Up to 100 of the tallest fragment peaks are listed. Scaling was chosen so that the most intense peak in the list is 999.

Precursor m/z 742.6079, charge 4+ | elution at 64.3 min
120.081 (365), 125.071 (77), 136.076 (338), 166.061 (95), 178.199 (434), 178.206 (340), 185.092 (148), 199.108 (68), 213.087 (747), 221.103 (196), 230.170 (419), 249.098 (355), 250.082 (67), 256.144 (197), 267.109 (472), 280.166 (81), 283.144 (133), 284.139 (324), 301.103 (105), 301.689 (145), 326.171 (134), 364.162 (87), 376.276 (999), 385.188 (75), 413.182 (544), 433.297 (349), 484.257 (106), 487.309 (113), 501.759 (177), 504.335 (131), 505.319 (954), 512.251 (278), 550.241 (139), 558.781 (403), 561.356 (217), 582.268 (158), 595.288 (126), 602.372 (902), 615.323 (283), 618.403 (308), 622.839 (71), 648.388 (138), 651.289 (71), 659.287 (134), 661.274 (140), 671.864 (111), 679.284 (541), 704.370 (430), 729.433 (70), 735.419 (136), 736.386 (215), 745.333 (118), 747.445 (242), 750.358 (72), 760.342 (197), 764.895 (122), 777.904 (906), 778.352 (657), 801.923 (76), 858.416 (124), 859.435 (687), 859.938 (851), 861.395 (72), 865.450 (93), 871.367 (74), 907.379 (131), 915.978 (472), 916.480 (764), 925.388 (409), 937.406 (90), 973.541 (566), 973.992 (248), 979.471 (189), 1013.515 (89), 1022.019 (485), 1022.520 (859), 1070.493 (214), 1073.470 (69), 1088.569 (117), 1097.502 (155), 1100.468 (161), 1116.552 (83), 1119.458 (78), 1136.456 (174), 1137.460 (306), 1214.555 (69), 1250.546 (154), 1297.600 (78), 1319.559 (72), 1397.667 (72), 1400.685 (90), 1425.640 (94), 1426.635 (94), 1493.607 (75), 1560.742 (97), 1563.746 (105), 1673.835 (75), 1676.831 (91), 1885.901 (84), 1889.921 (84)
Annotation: y1 376.276, y2 505.319, y3 618.403, y4 747.445, y6 973.541, y7 1088.569, y8^2 622.839, y9^2 704.370, y10^2 777.904, y11^2 859.435, y12^2 915.978, y14^2 1022.019, b2 267.109, b3 364.162, b4 550.241, b5 679.284, b6 778.352, b7 925.388, b9 1137.460, b10 1250.546, y2-H2O 487.309, y4-H2O 729.433, b2-H2O 249.098, b5-H2O 661.274, b6-H2O 760.342, b7-CH4SO 861.395, b7-H2O 907.379, b9-CH4SO 1073.470, b9-H2O 1119.458, a5 651.289, a6 750.358, PD-CO internal 185.092, PD internal 213.087, PW-CO internal 256.144, PW internal 284.139, PDL internal 326.171, PWE internal 413.182, PWEV internal 512.251, FYRD internal 582.268, PWEVM[+15.9949] internal 659.287, imm. F 120.081, imm. Y 136.076, intact tag 230.170, y11^2+i 859.938, y12^2+i 916.480, y14^2+i 1022.520
Candidates:
1. EHPWEVM[+15.9949]PDLYFYRDPEEIEK[+229.1629] | secure
Molecular formula: C134[13C]4H196N29[15N]O41S
Matched intensity: 67%
Backbone bonds with an ion: 17 of 20
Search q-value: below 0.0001
Species: Mus musculus

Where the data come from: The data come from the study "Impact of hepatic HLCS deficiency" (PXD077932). The sample under study is from Mus musculus. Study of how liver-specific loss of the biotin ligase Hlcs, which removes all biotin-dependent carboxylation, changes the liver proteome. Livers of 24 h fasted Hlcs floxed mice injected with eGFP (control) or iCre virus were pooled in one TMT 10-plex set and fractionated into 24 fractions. Experimental condition: run type: fraction series; material: liver; genotype: Hlcs floxed; time: 24 h fasted; tmt mix: eGFP-injected control and iCre-injected Hlcs liver knockout; fraction: 17. Protein digestion was performed with trypsin. These are HCD spectra acquired on Orbitrap Fusion Lumos.